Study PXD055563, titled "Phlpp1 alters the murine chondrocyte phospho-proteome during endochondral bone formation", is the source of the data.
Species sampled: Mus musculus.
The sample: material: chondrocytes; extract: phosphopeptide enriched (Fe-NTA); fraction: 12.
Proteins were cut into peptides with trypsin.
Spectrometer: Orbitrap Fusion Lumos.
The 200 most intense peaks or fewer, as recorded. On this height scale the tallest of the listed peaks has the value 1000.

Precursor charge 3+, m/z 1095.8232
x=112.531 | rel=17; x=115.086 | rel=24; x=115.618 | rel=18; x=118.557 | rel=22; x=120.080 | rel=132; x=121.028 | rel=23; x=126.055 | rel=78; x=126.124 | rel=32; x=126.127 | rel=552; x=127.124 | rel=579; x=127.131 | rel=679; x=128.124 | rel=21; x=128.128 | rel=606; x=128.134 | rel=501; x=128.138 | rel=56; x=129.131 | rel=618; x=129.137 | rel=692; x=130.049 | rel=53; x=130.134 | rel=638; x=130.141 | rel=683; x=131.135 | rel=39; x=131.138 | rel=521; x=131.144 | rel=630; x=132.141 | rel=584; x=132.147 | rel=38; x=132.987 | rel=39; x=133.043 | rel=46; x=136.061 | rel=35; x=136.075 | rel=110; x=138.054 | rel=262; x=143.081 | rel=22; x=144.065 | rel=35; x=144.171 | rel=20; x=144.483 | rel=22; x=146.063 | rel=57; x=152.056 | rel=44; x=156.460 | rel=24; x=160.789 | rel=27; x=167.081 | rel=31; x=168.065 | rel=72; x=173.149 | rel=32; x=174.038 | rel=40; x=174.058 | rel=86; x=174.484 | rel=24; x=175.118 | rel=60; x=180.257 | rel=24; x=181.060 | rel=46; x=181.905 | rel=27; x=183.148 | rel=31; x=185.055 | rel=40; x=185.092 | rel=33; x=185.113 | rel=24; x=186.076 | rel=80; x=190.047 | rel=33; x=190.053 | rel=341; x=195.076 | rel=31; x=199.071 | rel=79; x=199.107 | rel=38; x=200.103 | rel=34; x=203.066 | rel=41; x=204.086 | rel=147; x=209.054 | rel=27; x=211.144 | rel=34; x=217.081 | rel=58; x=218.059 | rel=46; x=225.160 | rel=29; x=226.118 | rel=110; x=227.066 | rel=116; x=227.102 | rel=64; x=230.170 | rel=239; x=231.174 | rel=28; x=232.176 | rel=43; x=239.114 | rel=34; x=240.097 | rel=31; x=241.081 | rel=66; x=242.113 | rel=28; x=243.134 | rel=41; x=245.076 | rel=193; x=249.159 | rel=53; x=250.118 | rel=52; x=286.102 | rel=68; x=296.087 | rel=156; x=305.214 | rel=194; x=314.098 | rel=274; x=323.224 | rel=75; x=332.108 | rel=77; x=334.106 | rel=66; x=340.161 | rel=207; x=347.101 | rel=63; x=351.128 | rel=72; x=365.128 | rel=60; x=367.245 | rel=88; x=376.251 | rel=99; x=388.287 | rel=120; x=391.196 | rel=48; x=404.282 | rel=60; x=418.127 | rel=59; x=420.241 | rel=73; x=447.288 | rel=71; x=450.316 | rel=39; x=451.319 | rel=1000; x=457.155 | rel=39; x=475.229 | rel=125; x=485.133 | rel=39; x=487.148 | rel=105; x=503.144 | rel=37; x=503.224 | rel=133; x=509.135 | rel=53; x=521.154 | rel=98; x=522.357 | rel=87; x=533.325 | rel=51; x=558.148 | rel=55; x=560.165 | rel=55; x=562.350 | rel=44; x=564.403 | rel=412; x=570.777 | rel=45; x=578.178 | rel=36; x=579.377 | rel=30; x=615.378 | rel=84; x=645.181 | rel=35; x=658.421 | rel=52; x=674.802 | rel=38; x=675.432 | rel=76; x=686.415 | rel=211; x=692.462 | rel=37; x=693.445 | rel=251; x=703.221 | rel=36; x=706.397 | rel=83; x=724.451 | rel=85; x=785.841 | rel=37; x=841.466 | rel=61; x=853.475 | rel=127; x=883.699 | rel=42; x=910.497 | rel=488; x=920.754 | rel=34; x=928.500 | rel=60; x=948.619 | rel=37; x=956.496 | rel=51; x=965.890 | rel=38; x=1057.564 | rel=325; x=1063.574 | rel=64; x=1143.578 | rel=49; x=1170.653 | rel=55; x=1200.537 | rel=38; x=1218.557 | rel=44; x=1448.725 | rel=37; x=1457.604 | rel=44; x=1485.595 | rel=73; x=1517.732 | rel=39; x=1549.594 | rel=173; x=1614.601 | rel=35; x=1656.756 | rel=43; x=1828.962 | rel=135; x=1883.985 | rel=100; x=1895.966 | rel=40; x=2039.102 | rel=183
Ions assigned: 451.32 y1 | 564.40 y2 | 693.45 y3 | 853.48 y4 | 910.50 y5 | 1057.56 y6 | 1170.65 y7 | 1828.96 y12 | 2039.10 y14 | 1063.57 y15²⁺ | 190.05 b1 | 521.15 b4 | 675.43 y3-H2O | 457.16 b4-CH4SO | 503.14 b4-H2O | 1549.59 b13-CH4SO | 314.10 int. EDS-H2O | 332.11 int. EDS | 334.11 int. DMS | 340.16 int. PQN | 347.10 int. GC[+57.0215]E | 365.13 int. FGC[+57.0215] | 367.25 int. PLR | 391.20 int. NYL | 503.22 int. PQNY | 509.14 int. M[+15.9949]DMD | 706.40 int. PLRPQN | 120.08 Imm-F | 133.04 Imm-C(cam) | 136.08 Imm-Y | 305.21 intact tag | 126.12 tag reporter | 126.13 tag reporter | 127.12 tag reporter | 127.13 tag reporter | 128.12 tag reporter | 128.13 tag reporter | 128.13 tag reporter | 128.14 tag reporter | 129.13 tag reporter | 129.14 tag reporter | 130.13 tag reporter | 130.14 tag reporter | 131.14 tag reporter | 131.14 tag reporter | 131.14 tag reporter | 132.14 tag reporter | 132.15 tag reporter
Top hit: [+42.0106]-M[+15.9949]EDSM[+15.9949]DMDMSPLRPQNYLFGC[+57.0215]ELK[+304.2071] (unlikely); or [+42.0106]-M[+15.9949]EDSMDM[+15.9949]DMSPLRPQNYLFGC[+57.0215]ELK[+304.2071] (unlikely); or [+42.0106]-MEDSM[+15.9949]DM[+15.9949]DMSPLRPQNYLFGC[+57.0215]ELK[+304.2071] (unlikely); or [+42.0106]-M[+15.9949]EDSMDMDM[+15.9949]SPLRPQNYLFGC[+57.0215]ELK[+304.2071] (unlikely)
The site of the modification is ambiguous.